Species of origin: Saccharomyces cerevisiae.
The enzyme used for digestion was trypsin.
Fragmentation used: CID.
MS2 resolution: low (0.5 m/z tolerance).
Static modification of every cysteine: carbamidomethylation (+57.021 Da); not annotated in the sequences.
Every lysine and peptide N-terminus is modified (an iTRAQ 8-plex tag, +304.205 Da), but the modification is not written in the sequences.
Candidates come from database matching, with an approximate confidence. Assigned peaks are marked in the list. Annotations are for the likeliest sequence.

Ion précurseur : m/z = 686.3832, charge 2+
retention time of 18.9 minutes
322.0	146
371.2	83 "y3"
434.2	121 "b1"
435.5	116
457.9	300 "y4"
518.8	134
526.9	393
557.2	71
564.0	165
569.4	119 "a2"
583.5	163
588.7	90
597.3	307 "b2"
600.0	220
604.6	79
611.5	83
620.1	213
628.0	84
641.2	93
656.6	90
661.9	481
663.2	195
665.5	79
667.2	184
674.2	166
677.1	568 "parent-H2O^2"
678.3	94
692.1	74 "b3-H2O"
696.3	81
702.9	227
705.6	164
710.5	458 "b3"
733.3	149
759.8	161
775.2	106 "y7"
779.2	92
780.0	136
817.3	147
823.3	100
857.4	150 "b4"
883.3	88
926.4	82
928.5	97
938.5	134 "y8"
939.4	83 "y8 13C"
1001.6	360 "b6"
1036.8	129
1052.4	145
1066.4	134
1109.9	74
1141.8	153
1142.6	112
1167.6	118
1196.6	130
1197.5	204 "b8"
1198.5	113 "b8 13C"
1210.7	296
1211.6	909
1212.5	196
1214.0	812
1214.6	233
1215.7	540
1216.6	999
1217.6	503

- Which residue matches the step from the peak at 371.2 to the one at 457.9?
  For a gap of 86.7, the match is serine (S), with residue mass 87.0.

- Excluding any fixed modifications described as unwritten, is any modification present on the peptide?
  No, none to report.

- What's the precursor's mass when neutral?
  1370.752 Da, from (m/z − 1.00728) × 2.

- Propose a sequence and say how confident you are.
  EYIFGSPVR (very high)

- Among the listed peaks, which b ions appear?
  b1, b2, b3, b4, b6 and b8.

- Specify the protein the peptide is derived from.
  Protein LST4 (LST4, P34239), residues 161 to 169.

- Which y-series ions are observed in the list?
  y3, y4, y7 and y8.